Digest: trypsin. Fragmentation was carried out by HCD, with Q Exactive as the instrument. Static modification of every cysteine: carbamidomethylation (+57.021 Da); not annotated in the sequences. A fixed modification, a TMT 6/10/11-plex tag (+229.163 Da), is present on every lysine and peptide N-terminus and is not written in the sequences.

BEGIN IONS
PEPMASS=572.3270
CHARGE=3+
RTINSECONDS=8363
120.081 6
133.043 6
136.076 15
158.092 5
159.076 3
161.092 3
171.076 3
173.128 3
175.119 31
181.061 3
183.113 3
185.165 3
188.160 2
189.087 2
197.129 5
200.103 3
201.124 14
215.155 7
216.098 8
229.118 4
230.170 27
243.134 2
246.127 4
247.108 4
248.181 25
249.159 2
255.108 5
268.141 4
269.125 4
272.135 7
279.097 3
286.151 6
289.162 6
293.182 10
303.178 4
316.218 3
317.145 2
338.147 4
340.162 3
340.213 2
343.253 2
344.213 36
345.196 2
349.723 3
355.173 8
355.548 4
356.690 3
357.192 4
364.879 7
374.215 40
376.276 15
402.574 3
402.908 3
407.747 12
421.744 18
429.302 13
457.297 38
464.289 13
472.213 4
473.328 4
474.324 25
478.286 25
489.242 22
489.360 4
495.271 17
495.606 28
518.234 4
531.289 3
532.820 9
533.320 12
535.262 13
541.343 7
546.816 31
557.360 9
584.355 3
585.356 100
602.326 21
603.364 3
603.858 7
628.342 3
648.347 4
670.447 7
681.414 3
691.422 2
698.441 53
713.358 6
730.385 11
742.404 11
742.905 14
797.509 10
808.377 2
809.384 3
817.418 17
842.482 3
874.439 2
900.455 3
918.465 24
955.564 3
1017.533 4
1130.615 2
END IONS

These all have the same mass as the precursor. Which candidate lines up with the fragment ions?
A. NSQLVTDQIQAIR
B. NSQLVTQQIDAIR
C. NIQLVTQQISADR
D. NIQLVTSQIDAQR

D.

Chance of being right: 99%
Labelled peaks: 158.092 [y1-NH3+], 161.092 [internal TS-CO], 171.076 [internal TS-H2O], 173.128 [internal VT-CO], 175.119 [y1+], 183.113 [internal VT-H2O], 189.087 [internal TS], 200.103 [internal AQ], 201.124 [internal VT], 216.098 [internal SQ], 229.118 [internal ID], 230.170 [cleaved tag], 286.151 [y2-NH3+], 303.178 [y2+], 316.218 [a1+], 317.145 [internal TSQ], 344.213 [b1+], 356.690 [y6-H2O++], 357.192 [y3-NH3+], 374.215 [y3+], 429.302 [a2+], 457.297 [b2+], 472.213 [y4-NH3+], 489.242 [y4+], 557.360 [a3+], 585.356 [b3+], 602.326 [y5+], 670.447 [a4+], 681.414 [b4-NH3+], 698.441 [b4+], 713.358 [y6-NH3+], 730.385 [y6+], 797.509 [b5+], 817.418 [y7+], 900.455 [y8-H2O+], 918.465 [y8+], 1017.533 [y9+], 1130.615 [y10+]